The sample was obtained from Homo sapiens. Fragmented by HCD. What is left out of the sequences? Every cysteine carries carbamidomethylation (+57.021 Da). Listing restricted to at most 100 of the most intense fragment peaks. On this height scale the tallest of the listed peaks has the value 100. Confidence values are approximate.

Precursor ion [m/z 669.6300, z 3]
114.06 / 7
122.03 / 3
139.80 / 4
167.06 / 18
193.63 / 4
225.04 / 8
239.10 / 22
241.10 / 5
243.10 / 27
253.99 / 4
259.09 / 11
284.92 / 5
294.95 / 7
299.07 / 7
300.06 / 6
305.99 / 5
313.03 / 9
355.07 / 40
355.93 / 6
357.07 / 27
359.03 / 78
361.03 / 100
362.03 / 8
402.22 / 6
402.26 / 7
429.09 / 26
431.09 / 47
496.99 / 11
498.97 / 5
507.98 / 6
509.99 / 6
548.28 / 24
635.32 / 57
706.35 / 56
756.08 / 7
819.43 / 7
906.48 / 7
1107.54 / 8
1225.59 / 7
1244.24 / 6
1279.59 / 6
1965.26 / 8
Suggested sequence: (ac)-AEEGGGGQGDGGSSLASGSTQR
Certainty: 90%
PTMs: acetylation on the N-terminus
Theoretical neutral mass: 2005.8573 Da
Bond coverage: 9 of 21
Taxon: Homo sapiens
Precursor neutral mass: 2005.868 Da
Interpreted peaks: {"y6": 635.32, "y7": 706.35, "b2": 243.10, "y5": 548.28, "y12": 1107.54, "y8": 819.43, "b1": 114.06, "y9": 906.48, "y14": 1279.59}